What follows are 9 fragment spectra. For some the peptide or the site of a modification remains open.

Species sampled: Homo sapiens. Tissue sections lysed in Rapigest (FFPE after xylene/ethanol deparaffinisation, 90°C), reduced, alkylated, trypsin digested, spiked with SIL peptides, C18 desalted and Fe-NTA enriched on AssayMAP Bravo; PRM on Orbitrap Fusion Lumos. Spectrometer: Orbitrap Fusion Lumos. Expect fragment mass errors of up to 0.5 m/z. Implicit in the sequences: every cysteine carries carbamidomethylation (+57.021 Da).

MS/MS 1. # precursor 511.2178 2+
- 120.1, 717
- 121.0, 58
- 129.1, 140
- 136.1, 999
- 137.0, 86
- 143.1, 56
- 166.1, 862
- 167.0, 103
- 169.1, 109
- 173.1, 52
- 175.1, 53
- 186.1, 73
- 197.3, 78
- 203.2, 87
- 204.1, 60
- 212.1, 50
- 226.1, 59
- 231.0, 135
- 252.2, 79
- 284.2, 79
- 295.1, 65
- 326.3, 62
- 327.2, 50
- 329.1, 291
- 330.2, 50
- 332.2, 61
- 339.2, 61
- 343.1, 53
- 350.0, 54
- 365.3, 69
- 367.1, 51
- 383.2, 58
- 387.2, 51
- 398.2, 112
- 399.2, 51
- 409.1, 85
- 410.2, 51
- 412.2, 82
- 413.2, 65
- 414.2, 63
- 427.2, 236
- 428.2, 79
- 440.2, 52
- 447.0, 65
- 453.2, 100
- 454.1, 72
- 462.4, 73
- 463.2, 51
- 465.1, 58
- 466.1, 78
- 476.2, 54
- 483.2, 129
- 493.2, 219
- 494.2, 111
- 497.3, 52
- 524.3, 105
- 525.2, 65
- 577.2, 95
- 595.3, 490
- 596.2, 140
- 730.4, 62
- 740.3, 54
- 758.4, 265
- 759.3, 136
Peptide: TELT[Phospho]PAYF - 0.98
Explained peaks: 166.1 -> y1; 329.1 -> y2; 231.0 -> b2; 326.3 -> b3-H2O; 427.2 -> b4-H3PO4; 524.3 -> b5-H3PO4; 595.3 -> b6-H3PO4; 758.4 -> b7-H3PO4; 203.2 -> a2; 120.1 -> immonium F; 136.1 -> immonium Y; 428.2 -> b4-H3PO4+i; 596.2 -> b6-H3PO4+i; 759.3 -> b7-H3PO4+i

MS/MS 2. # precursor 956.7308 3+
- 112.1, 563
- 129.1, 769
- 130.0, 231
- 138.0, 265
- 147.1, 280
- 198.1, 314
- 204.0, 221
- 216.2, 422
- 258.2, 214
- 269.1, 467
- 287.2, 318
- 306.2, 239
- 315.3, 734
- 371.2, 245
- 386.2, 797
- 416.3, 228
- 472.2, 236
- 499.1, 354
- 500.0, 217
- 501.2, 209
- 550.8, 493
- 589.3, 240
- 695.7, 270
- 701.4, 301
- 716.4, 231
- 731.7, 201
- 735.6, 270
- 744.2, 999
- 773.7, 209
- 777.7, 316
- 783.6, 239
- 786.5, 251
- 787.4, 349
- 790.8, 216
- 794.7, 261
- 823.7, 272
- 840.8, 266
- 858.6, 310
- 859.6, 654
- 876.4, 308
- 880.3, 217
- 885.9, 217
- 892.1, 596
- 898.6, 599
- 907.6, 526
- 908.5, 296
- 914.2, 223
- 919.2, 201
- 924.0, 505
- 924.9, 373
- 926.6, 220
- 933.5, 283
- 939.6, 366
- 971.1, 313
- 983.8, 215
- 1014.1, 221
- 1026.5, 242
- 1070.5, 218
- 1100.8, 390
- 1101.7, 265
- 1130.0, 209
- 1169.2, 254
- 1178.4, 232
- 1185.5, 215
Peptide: AGSAETESATKAS[Phospho]TDNS[Phospho]PSSKAEDAPAK - 0.30; alternatively AGSAETESATKAST[Phospho]DNS[Phospho]PSSKAEDAPAK - 0.25; alternatively AGSAETESAT[Phospho]KASTDNS[Phospho]PSSKAEDAPAK - 0.15; alternatively AGSAETESATKAS[Phospho]T[Phospho]DNSPSSKAEDAPAK - 0.05
Explained peaks for the leading candidate: 147.1 -> y1; 315.3 -> y3; 386.2 -> y4; 701.4 -> y7; 1100.8 -> y11; 914.2 -> y26^3; 129.1 -> b2; 216.2 -> b3; 287.2 -> b4; 416.3 -> b5; 744.2 -> b15^2; 1178.4 -> y23-H3PO4^2; 198.1 -> b3-H2O; 695.7 -> b15-H3PO4^2; 735.6 -> b15-H2O^2; 933.5 -> b18^2 or y18-H3PO4^2; 924.0 -> precursor-H3PO4^3; 1101.7 -> y11+i

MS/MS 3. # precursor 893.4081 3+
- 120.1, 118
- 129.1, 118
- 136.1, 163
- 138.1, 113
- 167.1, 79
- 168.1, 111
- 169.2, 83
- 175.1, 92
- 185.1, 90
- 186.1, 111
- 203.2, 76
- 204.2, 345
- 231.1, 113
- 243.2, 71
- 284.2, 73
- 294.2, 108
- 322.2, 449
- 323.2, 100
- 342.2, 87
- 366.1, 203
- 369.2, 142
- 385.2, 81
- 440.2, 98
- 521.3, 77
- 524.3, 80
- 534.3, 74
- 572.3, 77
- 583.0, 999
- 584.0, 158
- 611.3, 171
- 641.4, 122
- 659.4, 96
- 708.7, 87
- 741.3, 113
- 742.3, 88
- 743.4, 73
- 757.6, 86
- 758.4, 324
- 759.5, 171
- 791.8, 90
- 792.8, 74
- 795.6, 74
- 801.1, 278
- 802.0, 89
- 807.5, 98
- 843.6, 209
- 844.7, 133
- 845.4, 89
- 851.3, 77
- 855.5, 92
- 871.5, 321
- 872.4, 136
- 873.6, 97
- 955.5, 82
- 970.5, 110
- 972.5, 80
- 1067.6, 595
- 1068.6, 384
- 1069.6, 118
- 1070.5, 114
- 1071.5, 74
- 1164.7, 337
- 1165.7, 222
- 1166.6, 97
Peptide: KNVTESPSFS[Phospho]AGDNPPVLFSSDFR - 0.50; alternatively KNVTES[Phospho]PSFSAGDNPPVLFSSDFR - 0.35; alternatively KNVTESPS[Phospho]FSAGDNPPVLFSSDFR - 0.15
Explained peaks for the leading candidate: 175.1 -> y1; 322.2 -> y2; 524.3 -> y4; 611.3 -> y5; 758.4 -> y6; 871.5 -> y7; 970.5 -> y8; 1067.6 -> y9; 534.3 -> y9^2; 1164.7 -> y10; 583.0 -> y10^2; 243.2 -> b2; 342.2 -> b3; 572.3 -> b5; 659.4 -> b6; 843.6 -> b8; 741.3 -> y6-NH3; 641.4 -> b6-H2O; 972.5 -> b9-H2O; 757.6 -> b15-H3PO4^2 or b14^2; 120.1 -> immonium F; 759.5 -> y6+i; 844.7 -> b8+i; 872.4 -> y7+i; 1068.6 -> y9+i; 1165.7 -> y10+i

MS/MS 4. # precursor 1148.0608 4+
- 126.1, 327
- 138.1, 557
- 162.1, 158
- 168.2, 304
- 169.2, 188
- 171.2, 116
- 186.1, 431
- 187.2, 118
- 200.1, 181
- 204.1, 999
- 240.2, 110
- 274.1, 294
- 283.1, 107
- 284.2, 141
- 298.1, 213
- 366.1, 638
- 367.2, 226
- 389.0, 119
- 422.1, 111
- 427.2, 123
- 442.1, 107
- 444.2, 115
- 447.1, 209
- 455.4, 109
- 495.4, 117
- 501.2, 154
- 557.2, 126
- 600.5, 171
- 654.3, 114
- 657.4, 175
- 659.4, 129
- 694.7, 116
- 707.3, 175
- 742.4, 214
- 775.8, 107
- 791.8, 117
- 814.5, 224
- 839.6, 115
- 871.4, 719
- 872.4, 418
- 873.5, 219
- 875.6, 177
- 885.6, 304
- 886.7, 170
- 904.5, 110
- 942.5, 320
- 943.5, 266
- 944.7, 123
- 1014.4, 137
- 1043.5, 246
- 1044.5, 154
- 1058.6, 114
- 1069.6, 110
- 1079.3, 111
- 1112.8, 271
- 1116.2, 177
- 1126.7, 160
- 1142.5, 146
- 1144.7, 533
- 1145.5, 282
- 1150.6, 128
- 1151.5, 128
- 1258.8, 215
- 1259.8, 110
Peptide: unassigned

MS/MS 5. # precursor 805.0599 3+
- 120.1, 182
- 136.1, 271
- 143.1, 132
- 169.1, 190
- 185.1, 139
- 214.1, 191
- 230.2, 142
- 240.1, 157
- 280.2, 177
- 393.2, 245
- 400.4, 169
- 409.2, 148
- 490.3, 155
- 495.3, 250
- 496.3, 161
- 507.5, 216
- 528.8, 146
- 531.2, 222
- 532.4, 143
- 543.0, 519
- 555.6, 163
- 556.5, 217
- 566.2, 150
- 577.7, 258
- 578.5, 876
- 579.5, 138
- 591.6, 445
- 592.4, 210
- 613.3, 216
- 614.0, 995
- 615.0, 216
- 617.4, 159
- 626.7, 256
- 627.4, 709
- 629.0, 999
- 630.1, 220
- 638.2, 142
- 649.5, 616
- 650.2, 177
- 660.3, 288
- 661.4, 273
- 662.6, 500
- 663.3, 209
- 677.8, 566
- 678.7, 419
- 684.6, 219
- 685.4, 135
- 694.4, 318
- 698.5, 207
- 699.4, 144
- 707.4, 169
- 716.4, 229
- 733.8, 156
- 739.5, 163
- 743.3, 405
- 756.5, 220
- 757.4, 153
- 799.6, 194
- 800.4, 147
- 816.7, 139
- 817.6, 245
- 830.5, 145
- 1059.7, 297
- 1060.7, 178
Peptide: none found

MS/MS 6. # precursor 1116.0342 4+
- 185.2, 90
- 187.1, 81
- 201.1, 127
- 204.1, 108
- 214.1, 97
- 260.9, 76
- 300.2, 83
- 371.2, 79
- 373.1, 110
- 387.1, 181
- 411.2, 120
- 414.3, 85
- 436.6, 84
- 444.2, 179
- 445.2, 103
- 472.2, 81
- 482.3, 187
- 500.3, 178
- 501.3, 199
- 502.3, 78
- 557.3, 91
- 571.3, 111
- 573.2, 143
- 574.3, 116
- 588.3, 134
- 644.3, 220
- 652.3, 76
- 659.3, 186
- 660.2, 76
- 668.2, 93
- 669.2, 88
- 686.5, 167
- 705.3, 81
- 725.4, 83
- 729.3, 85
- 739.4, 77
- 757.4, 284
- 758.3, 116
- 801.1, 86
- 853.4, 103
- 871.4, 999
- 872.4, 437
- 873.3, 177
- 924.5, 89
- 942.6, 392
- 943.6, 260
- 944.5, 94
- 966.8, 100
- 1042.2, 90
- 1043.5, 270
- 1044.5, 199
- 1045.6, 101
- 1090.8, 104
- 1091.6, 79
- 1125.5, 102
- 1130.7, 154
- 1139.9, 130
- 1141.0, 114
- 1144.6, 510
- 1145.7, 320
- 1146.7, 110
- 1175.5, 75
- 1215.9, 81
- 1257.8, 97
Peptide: not identified

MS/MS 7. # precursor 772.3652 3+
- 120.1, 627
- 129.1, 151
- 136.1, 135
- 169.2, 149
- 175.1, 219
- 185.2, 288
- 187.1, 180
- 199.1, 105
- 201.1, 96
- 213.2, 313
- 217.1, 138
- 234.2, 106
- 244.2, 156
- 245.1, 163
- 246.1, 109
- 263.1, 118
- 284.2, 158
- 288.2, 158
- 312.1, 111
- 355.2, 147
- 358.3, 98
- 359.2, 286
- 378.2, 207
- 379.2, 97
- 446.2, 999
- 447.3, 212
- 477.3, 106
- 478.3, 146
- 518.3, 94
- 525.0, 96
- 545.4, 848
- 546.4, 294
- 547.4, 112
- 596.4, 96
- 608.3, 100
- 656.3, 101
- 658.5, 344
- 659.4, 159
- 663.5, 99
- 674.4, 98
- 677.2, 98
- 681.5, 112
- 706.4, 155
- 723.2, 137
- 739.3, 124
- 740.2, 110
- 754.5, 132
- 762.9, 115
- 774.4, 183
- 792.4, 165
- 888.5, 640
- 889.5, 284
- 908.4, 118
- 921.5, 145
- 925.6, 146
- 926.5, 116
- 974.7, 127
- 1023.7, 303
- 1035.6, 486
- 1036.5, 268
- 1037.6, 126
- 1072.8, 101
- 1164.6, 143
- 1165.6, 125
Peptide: VLAAGSS[Phospho]LEEGGEFDDLVSALR - 0.55; alternatively VLAAGS[Phospho]SLEEGGEFDDLVSALR - 0.45
Explained peaks for the leading candidate: 175.1 -> y1; 288.2 -> y2; 359.2 -> y3; 446.2 -> y4; 545.4 -> y5; 658.5 -> y6; 888.5 -> y8; 1035.6 -> y9; 518.3 -> y9^2; 1164.6 -> y10; 213.2 -> b2; 284.2 -> b3; 355.2 -> b4; 908.4 -> b9; 681.5 -> b8-H3PO4; 762.9 -> b15-H2O^2; 185.2 -> a2; 120.1 -> immonium F; 447.3 -> y4+i; 546.4 -> y5+i; 659.4 -> y6+i; 889.5 -> y8+i; 1036.5 -> y9+i; 1165.6 -> y10+i

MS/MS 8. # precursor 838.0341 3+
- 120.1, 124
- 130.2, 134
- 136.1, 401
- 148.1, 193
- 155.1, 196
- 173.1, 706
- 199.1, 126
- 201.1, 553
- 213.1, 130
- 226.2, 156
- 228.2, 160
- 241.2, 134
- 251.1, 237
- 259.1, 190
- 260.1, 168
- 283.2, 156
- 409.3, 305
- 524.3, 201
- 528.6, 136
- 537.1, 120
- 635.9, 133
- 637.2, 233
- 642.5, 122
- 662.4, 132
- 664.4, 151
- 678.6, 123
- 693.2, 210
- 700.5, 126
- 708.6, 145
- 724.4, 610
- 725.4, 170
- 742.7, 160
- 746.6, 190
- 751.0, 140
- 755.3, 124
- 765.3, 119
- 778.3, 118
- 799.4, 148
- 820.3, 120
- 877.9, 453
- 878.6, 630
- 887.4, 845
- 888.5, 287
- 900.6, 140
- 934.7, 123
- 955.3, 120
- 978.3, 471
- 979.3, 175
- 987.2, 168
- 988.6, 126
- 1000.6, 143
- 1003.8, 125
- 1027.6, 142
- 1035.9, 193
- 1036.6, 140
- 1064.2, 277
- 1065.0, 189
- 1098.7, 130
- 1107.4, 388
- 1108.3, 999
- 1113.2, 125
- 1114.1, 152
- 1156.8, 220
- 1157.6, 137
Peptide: AESGDSLGS[Phospho]EDRDLLYSIDAYR - 0.95
Explained peaks: 409.3 -> y3; 524.3 -> y4; 724.4 -> y6; 887.4 -> y7; 1000.6 -> y8; 693.2 -> y11^2; 1113.2 -> y19^2; 742.7 -> y19^3; 1156.8 -> y20^2; 201.1 -> b2; 700.5 -> b13^2; 877.9 -> y15-H3PO4^2; 934.7 -> y16-H3PO4^2; 978.3 -> y17-H3PO4^2; 1064.2 -> y19-H3PO4^2; 1003.8 -> b19-H3PO4^2; 173.1 -> a2; 136.1 -> immonium Y; 725.4 -> y6+i; 888.5 -> y7+i

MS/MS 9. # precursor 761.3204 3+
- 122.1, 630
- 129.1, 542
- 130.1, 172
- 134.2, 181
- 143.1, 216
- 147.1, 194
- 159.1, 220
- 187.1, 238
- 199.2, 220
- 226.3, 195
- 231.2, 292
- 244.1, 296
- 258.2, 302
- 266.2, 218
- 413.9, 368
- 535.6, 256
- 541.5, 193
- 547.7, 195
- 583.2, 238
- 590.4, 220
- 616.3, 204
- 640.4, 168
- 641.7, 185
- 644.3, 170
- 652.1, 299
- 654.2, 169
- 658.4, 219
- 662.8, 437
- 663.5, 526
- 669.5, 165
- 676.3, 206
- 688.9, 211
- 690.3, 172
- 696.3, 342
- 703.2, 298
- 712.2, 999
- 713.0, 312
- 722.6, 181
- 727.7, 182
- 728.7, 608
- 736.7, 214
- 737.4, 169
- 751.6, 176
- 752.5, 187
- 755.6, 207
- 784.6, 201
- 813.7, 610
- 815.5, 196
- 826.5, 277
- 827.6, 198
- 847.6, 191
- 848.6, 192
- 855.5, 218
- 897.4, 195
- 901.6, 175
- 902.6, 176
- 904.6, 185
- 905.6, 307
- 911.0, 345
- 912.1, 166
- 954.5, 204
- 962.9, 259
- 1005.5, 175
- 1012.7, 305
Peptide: KHPGGGESDAS[Phospho]PEAGS[Phospho]GGGGVALK - 0.85; alternatively KHPGGGES[Phospho]DASPEAGS[Phospho]GGGGVALK - 0.15
Explained peaks for the leading candidate: 147.1 -> y1; 658.4 -> y8; 590.4 -> y13^2; 266.2 -> b2; 663.5 -> b7; 129.1 -> y1-H2O; 640.4 -> y8-H2O; 784.6 -> y10-H3PO4; 855.5 -> y11-H3PO4; 1005.5 -> b11-H3PO4; 616.3 -> b13-H3PO4^2; 652.1 -> b14-H3PO4^2; 962.9 -> b22-H3PO4^2; 541.5 -> y13-H3PO4^2 or y12^2; 728.7 -> precursor-H3PO4^3; 755.6 -> precursor-H2O^3